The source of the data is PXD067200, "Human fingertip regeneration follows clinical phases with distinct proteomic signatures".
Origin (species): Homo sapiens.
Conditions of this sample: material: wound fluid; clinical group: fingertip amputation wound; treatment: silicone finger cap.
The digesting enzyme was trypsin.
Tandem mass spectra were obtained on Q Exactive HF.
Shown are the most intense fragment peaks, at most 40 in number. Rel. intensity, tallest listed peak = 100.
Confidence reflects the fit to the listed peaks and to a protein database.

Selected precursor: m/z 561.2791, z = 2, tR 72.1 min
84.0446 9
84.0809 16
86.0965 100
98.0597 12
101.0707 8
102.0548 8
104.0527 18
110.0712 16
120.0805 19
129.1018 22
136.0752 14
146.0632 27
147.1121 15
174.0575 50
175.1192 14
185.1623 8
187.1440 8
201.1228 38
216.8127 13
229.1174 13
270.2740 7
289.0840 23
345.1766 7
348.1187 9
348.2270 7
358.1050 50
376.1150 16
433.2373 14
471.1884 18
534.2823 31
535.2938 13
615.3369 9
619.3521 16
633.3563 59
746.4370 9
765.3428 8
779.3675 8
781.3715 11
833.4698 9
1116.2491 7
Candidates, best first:
- (+42.01)-MDSLVTANTK (0.99)
Modifications: acetylation on the N-terminus; Chemical formula: C46H80N12O18S; Precursor error: +0.2 ppm; Cleavages seen: 7 of 9; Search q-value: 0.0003; Protein match: Serpin B12 (SERPINB12, Q96P63); Location: 1-10; Species: Homo sapiens; Precursor neutral mass: 1120.544 Da; Residues the ladder does not order: A7-T9
Interpreted peaks: 86.10 -> Imm-L/I | 633.36 -> y6+ | 358.11 -> b3-H2O+ | 174.06 -> b1+ | 201.12 -> int. SL | 534.28 -> y5+ | 146.06 -> a1+ | 289.08 -> b2+ | 129.10 -> y1-H2O+ | 104.05 -> Imm-M | 471.19 -> b4-H2O+ | 84.08 -> Imm-K-NH3 | 376.12 -> b3+ | 147.11 -> y1+ | 433.24 -> y4+ | 746.44 -> y7+ | 833.47 -> y8+ | 615.34 -> y6-H2O+ | 348.12 -> a3+ | 345.18 -> y3-NH3+